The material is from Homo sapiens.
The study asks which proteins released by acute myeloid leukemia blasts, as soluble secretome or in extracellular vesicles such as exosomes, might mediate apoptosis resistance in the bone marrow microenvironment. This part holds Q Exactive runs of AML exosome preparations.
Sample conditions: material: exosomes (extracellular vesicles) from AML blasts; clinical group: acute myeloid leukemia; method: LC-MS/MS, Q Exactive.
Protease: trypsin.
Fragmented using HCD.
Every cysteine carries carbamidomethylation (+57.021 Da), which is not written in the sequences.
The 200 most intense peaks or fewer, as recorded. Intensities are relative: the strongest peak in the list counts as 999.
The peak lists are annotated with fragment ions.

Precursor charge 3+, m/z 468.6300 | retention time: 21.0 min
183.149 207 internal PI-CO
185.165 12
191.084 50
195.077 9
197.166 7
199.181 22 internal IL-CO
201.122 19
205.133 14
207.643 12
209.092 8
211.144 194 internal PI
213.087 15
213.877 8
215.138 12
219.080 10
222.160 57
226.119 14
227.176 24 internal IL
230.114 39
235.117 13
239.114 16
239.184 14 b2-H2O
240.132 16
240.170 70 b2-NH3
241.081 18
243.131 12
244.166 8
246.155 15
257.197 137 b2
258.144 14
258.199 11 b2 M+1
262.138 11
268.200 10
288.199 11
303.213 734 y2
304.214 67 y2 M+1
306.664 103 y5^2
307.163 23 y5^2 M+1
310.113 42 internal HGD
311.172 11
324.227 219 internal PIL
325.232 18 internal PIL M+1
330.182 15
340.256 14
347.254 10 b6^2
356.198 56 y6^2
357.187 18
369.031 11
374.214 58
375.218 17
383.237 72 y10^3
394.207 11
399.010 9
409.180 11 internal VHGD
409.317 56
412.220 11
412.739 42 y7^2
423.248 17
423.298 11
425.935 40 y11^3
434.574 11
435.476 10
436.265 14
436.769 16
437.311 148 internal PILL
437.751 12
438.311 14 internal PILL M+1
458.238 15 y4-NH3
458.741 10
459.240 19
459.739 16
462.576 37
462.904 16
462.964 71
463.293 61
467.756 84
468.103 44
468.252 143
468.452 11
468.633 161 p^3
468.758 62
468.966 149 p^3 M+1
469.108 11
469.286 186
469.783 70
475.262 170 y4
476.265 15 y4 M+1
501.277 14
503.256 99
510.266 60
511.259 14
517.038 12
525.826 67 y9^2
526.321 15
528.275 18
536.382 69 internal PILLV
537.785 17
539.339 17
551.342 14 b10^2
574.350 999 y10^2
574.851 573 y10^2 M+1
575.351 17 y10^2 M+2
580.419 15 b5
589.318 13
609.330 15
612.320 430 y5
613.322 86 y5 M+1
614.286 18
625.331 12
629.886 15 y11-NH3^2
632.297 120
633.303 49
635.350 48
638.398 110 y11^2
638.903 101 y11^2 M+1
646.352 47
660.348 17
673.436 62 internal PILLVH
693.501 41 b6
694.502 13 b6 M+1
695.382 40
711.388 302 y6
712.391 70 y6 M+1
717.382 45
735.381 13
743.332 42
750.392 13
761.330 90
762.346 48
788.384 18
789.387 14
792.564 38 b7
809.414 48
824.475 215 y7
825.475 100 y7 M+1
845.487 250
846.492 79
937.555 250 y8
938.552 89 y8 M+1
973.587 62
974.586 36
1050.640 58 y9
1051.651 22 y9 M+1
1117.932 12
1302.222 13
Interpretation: KKPILLVHGDKR
Certainty: 99%
Modifications: none
Chemical formula: C64H114N20O15
Error: -6.5 ppm
Backbone bonds with an ion: 9 of 11
Order taken from the database: G9-D10, K11-R12